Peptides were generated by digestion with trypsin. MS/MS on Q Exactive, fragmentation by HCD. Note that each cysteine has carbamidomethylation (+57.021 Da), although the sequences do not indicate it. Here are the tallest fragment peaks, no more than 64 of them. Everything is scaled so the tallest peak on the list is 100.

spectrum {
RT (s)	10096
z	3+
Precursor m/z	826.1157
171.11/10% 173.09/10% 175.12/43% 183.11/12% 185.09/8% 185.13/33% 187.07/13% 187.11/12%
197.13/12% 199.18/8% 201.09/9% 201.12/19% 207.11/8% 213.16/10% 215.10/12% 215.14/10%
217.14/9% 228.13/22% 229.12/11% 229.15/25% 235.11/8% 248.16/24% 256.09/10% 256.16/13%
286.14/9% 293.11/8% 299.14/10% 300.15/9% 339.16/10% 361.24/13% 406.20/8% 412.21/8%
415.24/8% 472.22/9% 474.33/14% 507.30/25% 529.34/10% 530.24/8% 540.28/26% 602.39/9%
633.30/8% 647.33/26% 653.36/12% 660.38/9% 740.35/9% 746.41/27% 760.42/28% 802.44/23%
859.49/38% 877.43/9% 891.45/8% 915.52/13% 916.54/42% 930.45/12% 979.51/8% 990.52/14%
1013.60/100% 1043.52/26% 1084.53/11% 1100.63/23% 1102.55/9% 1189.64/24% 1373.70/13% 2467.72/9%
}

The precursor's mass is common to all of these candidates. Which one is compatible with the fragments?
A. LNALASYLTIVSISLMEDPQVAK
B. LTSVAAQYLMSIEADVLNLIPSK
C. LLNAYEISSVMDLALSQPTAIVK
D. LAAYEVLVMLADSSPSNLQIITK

D fits best.

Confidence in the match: very high
Explained peaks:
- 185.09: internal SP
- 185.13: b2
- 187.07: internal AD
- 197.13: internal IT-H2O
- 201.12: internal EV-CO
- 207.11: internal AY-CO
- 213.16: internal VL
- 215.14: internal IT
- 228.13: internal NL
- 229.12: internal EV
- 229.15: y4-NH3^2
- 235.11: internal AY
- 248.16: y2
- 256.16: b3
- 293.11: internal YE
- 299.14: internal PSN
- 300.15: internal LAD
- 361.24: y3
- 412.21: internal PSNL
- 415.24: internal VMLA
- 474.33: y4
- 507.30: y9^2
- 540.28: internal PSNLQ
- 602.39: y5
- 647.33: b6
- 653.36: internal PSNLQI
- 760.42: b7
- 859.49: b8
- 916.54: y8
- 990.52: b9
- 1013.60: y9
- 1100.63: y10
- 1373.70: y13